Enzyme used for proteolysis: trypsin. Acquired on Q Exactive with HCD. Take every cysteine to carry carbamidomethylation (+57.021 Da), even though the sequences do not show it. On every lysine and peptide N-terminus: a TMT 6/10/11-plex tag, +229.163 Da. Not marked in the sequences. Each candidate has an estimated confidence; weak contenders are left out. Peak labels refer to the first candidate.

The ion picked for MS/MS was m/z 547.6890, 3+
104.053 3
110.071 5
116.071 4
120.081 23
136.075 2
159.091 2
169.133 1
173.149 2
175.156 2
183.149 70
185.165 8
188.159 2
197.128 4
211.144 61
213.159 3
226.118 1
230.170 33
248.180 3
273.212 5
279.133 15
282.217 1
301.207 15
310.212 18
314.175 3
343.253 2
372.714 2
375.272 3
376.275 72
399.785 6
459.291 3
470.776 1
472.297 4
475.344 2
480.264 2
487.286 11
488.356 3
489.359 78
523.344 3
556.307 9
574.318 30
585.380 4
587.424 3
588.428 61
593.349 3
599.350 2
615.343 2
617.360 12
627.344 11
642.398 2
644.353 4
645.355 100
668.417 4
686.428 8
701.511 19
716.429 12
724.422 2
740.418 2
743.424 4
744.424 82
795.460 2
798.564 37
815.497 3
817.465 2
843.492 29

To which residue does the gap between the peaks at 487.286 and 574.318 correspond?
With a residue mass of 87.032, serine (S) matches the gap of 87.032.

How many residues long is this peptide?
11 residues.

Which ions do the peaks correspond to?
376.275,y1+
489.359,y2+
588.428,y3+
701.511,y4+
798.564,y5+
399.785,y5++
301.207,b1+
487.286,b2+
574.318,b3+
645.355,b4+
744.424,b5+
843.492,b6+
556.307,b3-H2O+
627.344,b4-H2O+
273.212,a1+
459.291,a2+
617.360,a4+
716.429,a5+
815.497,a6+
169.133,int. VP-CO
183.149,int. PL-CO
185.165,int. LV-CO
197.128,int. VP
211.144,int. PL
213.159,int. LV
310.212,int. VPL
159.091,immonium W
230.170,whole tag

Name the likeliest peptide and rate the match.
{"AWSAVVPLVIK": "99%"}